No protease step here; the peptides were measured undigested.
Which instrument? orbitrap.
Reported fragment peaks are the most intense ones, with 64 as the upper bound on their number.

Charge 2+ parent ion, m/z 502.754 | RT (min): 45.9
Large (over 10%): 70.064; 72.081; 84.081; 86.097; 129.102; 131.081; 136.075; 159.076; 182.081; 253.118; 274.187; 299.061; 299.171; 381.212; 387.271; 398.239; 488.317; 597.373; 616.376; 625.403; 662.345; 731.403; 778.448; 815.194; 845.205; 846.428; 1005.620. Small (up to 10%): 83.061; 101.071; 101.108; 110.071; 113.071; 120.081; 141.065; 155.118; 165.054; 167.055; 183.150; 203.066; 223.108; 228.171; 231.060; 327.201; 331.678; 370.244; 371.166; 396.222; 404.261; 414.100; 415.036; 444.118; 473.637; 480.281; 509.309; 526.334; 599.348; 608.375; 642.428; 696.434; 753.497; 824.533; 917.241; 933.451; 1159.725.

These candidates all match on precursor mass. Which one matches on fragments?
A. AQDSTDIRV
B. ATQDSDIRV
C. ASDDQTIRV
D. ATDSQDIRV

C; ASDDQTIRV. Ion matches (b and y): 3 for A, 3 for B, 7 for C and 3 for D.

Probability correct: 99%
Labelled peaks: V immonium 72.08, L/I immonium 86.10, Q immonium 101.07, a2 131.08, b2-H2O 141.07, b2 159.08, y2 274.19, y3-NH3 370.24, y3 387.27, y4 488.32, y5-NH3 599.35, y5 616.38, y6 731.40, y7 846.43
Probable co-eluting peptide: KVANLVKAY (2+, m/z 503.31): y1 182.08, b2 228.17, y2 253.12, y3 381.21, y4 480.28, b5 526.33, b6 625.40, b7 753.50, y7 778.45, b8 824.53